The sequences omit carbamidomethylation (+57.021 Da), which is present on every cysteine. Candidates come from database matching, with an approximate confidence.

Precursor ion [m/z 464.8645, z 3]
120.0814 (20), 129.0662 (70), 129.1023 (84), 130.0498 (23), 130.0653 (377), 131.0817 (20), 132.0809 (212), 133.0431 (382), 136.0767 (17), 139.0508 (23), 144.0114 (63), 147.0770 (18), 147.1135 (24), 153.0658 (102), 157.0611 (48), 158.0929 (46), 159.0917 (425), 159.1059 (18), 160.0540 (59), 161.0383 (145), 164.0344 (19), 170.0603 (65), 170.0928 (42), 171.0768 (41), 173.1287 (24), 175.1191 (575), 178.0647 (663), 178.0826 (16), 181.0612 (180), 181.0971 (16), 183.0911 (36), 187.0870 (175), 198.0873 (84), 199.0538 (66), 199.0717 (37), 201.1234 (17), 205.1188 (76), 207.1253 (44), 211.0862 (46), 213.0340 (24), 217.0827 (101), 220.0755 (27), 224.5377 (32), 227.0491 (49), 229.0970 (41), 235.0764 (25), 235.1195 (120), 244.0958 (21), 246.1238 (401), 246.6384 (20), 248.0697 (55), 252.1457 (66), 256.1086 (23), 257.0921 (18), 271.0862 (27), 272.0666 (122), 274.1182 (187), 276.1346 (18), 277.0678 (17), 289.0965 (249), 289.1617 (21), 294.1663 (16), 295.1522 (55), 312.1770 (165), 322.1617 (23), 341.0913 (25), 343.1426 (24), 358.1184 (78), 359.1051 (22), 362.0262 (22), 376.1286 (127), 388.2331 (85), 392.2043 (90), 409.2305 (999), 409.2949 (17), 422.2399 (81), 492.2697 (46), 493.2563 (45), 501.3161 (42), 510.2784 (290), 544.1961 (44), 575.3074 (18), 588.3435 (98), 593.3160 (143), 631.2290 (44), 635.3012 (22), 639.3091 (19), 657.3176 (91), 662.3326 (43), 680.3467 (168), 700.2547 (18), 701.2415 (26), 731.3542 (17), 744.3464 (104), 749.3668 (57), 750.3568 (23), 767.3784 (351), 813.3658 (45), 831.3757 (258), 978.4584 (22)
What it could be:
1. CQSWSSM[Oxidation]TPHR | 0.99
Formula: C56H85N19O19S2 | Calculated monoisotopic mass: 1391.5711 Da | Backbone bonds with an ion: 9 of 10 | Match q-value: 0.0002 | Neutral mass: 1391.572 Da | Residues whose order the peaks leave open: C1-Q2
What each peak is: a1 at 133.0431 | y1-NH3 at 158.0929 | imm. W at 159.0917 | y1 at 175.1191 | y3^2 at 205.1188 | int(PH-CO) at 207.1253 | int(SM[Oxidation]) at 235.0764 | int(PH) at 235.1195 | int(SW-CO) at 246.1238 | y4-H2O^2 at 246.6384 | int(SW-H2O) at 256.1086 | b2-H2O at 271.0862 | b2-NH3 at 272.0666 | int(SW) at 274.1182 | b2 at 289.0965 | y2-H2O at 294.1663 | y2-NH3 at 295.1522 | y2 at 312.1770 | b3-H2O at 358.1184 | b3-NH3 at 359.1051 | b3 at 376.1286 | y3-NH3 at 392.2043 | y3 at 409.2305 | y4-H2O at 492.2697 | y4-NH3 at 493.2563 | y4 at 510.2784 | b4-H2O at 544.1961 | y5-CH4SO at 593.3160 | b5-H2O at 631.2290 | y5-H2O at 639.3091 | y5 at 657.3176 | y6-CH4SO at 680.3467 | y6 at 744.3464 | y7-CH4SO at 767.3784 | y7-H2O at 813.3658 | y7 at 831.3757

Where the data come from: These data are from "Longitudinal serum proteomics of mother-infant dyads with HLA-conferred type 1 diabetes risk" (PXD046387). Biological source: Homo sapiens. Conditions of this sample: material: serum; clinical group: HLA-conferred type 1 diabetes risk. Digestion enzyme: trypsin. Instrument: Q Exactive HF, HCD.